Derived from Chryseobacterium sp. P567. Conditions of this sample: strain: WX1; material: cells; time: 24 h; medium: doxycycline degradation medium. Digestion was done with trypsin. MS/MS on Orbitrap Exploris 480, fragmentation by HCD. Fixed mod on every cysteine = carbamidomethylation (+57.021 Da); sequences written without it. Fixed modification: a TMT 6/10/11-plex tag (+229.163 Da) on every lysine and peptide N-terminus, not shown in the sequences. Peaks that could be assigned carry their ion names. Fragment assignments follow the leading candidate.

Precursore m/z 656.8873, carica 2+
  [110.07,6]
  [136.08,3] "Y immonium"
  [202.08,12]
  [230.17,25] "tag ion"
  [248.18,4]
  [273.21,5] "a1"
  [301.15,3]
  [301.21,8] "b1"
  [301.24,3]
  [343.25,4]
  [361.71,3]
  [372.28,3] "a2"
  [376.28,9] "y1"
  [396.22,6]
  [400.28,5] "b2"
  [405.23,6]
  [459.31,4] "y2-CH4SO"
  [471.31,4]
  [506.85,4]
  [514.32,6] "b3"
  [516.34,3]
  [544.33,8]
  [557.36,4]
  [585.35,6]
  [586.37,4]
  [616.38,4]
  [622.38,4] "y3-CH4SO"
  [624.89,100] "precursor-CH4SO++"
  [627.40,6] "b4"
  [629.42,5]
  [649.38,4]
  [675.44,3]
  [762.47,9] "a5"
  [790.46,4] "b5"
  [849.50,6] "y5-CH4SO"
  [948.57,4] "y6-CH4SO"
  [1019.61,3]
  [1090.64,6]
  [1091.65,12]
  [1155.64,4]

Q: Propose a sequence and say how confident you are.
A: AVNLYM[+15.9949]K
Match confidence: firm

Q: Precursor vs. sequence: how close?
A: Computed m/z 656.8886, giving -2.0 ppm error.

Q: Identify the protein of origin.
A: Delta-aminolevulinic acid dehydratase (hemB, A0AAD1DWB5, Chryseobacterium indologenes), residues 73 to 79; number of other genes with the same peptide: 2.